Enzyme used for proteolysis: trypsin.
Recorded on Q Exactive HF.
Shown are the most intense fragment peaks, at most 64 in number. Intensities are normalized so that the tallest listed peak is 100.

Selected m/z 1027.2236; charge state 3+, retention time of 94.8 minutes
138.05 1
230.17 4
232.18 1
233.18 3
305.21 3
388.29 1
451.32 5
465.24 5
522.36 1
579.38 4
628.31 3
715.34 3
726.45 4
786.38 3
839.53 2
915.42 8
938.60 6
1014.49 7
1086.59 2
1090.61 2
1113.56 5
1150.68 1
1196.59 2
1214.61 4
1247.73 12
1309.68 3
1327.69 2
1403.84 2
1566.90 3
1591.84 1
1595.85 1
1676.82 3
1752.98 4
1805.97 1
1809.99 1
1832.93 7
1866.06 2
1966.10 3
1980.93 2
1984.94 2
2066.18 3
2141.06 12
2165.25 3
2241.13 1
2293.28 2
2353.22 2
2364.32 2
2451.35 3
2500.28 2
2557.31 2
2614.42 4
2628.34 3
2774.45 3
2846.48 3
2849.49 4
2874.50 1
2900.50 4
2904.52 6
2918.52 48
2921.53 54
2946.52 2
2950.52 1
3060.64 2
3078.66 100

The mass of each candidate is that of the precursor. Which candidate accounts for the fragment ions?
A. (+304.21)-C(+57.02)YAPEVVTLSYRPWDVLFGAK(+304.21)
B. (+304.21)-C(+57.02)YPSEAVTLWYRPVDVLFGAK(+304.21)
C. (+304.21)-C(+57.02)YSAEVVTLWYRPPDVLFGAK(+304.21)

C fits best. Matches among the b and y ions: 9 for A, 9 for B and 26 for C.

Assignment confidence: 0.99
Interpreted peaks: 305.21 = intact tag, 451.32 = y1, 465.24 = b1, 522.36 = y2, 579.38 = y3, 628.31 = b2, 715.34 = b3, 726.45 = y4, 786.38 = b4, 839.53 = y5, 915.42 = b5, 938.60 = y6, 1014.49 = b6, 1113.56 = b7, 1150.68 = y8, 1196.59 = b8-H2O, 1214.61 = b8, 1247.73 = y9, 1309.68 = b9-H2O, 1327.69 = b9, 1403.84 = y10, 1566.90 = y11, 1676.82 = b11, 1752.98 = y12, 1832.93 = b12, 1866.06 = y13, 2066.18 = y15, 2165.25 = y16, 2241.13 = b16